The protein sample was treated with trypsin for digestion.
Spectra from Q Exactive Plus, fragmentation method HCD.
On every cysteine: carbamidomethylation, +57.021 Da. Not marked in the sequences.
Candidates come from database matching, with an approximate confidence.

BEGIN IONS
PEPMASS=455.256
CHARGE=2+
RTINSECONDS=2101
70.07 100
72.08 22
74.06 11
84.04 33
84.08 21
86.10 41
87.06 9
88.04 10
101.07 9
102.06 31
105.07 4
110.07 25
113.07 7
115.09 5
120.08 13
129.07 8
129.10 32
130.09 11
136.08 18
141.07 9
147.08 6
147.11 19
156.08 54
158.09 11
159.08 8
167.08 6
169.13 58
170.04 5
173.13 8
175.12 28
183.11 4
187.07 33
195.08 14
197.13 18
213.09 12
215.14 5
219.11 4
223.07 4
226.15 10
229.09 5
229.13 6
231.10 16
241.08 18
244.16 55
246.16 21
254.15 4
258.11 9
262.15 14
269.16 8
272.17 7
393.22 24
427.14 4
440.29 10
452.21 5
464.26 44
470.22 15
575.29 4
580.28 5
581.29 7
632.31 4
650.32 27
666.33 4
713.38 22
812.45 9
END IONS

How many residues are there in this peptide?
Its length is 9 residues.

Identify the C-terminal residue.
K, lysine.

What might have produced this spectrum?
PVGSEPVPK (0.99)

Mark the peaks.
m/z 70.07: imm(P)
m/z 72.08: imm(V)
m/z 84.04: imm(E-H2O)
m/z 84.08: imm(K-NH3)
m/z 102.06: imm(E)
m/z 129.10: y1-H2O
m/z 130.09: y1-NH3
m/z 147.11: y1
m/z 169.13: a2
m/z 197.13: b2
m/z 226.15: a3
m/z 244.16: y2
m/z 254.15: b3
m/z 440.29: y4
m/z 452.21: b5-H2O
m/z 470.22: b5
m/z 713.38: y7
m/z 812.45: y8

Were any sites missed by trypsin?
None were missed.

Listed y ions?
y1, y2, y4, y7 and y8.